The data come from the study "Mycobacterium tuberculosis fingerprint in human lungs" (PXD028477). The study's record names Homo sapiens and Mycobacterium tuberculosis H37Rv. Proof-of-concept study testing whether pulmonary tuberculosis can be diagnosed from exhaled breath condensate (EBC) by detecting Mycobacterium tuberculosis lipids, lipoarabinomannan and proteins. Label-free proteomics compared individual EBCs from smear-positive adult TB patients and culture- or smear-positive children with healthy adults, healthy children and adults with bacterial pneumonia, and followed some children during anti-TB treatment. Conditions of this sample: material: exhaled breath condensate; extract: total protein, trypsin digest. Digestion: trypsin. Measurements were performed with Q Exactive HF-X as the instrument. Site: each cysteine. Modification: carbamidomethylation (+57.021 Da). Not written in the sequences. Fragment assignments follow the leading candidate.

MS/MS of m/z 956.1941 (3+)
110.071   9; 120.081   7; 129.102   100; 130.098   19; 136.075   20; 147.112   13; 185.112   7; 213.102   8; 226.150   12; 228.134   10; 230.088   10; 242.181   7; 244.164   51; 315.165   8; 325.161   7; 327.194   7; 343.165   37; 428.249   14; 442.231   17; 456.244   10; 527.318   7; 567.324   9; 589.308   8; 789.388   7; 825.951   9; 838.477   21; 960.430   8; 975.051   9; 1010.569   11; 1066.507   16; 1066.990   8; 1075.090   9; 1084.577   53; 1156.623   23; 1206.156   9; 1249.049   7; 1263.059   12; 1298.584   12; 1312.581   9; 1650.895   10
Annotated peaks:
| m/z | ion |
|---|---|
| 147.112 | y1 +K |
| 589.308 | y5 |
| 789.388 | y7 +AE |
| 1084.577 | y10 +PVV |
| 1650.895 | y15 |
| 825.951 | y15^2 |
| 975.051 | y18^2 +GLK |
| 1010.569 | y19^2 +A |
| 1156.623 | y21^2 +YE |
| 1206.156 | y22^2 +V |
| 456.244 | b5 |
| 129.102 | y1-H2O |
| 428.249 | a5 |
| 228.134 | internal GGL |
| 567.324 | internal PNNLK |
| 110.071 | Imm-H |
| 120.081 | Imm-F |
| 136.075 | Imm-Y |
Possible peptides:
1. LDGGLVYEAGLKPNNLKPVVAEFHGTK, 0.90
Molecular formula: C131H208N34O38
Theoretical neutral mass: 2865.5389 Da
Precursor mass error: +7.5 ppm
Matched intensity: 53%
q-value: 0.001
Taxon: Bos taurus
Specificity: one end was not made by the enzyme
Order not fixed by the main ion series: L1-L5, Y7-E8, G10-K12, P13-K17, P18-V20, A21-E22, F23-T26